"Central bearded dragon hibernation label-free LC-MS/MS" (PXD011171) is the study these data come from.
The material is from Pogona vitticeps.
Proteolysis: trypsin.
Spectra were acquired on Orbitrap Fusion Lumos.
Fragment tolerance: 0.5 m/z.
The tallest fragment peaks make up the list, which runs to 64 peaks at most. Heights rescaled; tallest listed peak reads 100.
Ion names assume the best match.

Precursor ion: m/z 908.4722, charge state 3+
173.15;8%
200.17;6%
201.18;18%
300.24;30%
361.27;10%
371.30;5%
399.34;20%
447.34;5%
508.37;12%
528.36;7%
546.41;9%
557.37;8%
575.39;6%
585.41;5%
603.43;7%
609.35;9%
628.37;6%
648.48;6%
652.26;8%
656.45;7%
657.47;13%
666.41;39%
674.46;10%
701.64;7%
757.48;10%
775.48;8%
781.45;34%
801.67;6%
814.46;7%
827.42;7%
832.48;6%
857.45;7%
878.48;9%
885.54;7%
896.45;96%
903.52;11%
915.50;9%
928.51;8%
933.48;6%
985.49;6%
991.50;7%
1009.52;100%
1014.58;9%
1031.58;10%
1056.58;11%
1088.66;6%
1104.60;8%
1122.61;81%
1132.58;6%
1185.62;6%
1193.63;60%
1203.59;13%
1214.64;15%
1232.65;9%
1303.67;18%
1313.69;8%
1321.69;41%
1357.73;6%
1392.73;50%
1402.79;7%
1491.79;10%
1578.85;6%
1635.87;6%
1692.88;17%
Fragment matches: 173.15 [a2]; 200.17 [b4 2+]; 201.18 [b2]; 300.24 [b3]; 361.27 [y3]; 371.30 [a4]; 399.34 [b4]; 508.37 [y4]; 528.36 [b5-H2O]; 546.41 [b5]; 575.39 [a6]; 585.41 [b6-H2O]; 603.43 [b6]; 609.35 [y5]; 648.48 [y6-H2O]; 656.45 [b7-H2O]; 657.47 [b15-H2O 2+]; 666.41 [y6]; 674.46 [b7]; 757.48 [b8-H2O]; 775.48 [b8]; 781.45 [y7]; 801.67 [b18 2+]; 814.46 [b9-H2O]; 832.48 [b9]; 878.48 [y8-H2O]; 885.54 [b10-H2O]; 896.45 [y8]; 903.52 [b10]; 991.50 [y9-H2O]; 1009.52 [y9]; 1014.58 [b11-NH3]; 1031.58 [b11]; 1088.66 [b12]; 1104.60 [y10-H2O]; 1122.61 [y10]; 1193.63 [y11]; 1203.59 [y25-H2O 2+]; 1214.64 [b14-H2O]; 1232.65 [b14]; 1303.67 [y12-H2O]; 1313.69 [b15-H2O]; 1321.69 [y12]; 1392.73 [y13]; 1402.79 [b16]; 1491.79 [y14]; 1578.85 [y15]; 1635.87 [y16]; 1692.88 [y17]
Suggested sequence: TVVVFGATGAQGGSVAQALLDDGTFSVR (confidence 0.99)
Modified residues: none
Chemical formula: C119H191N33O40
Precursor mass error: +0.8 ppm
Intensity explained: 90%
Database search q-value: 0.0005
Organism: Pogona vitticeps
Observed mass: 2722.395 Da
Order taken from the database: T1-V2, S26-R28